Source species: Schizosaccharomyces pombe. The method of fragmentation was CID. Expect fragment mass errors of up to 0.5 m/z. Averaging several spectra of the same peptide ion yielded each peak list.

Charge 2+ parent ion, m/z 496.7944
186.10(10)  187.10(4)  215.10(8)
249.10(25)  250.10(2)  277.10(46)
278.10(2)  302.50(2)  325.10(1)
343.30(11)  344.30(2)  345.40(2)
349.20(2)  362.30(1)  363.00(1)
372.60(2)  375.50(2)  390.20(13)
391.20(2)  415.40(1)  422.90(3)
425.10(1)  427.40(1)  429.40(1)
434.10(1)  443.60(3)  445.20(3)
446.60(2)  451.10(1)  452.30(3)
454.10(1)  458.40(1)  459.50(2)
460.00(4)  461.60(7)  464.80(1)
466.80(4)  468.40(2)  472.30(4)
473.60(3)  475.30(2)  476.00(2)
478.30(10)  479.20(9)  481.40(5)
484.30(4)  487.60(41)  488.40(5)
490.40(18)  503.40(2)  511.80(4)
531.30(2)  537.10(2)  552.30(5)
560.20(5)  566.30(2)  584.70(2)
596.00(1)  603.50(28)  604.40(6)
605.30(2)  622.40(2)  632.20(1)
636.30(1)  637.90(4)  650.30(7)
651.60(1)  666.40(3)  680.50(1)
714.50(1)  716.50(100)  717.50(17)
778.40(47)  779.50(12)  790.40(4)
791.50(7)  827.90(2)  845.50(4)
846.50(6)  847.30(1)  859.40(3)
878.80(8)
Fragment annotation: 716.50 y6, 277.10 b2, 487.60 precursor-H2O^2, 603.50 y5, 249.10 a2, 490.40 y4, 717.50 y6 M+1, 390.20 b3, 343.30 y3, 650.30 b5, 604.40 y5 M+1, 846.50 b7, 845.50 y7, 472.30 y4-H2O, 475.30 a4, 391.20 b3 M+1
Assignment: FEILFPVK
Posterior probability: 99%
Competing matches: none found
Calculated mass: 991.5743 Da; Explained intensity: 57%; Bonds covered: 6 of 7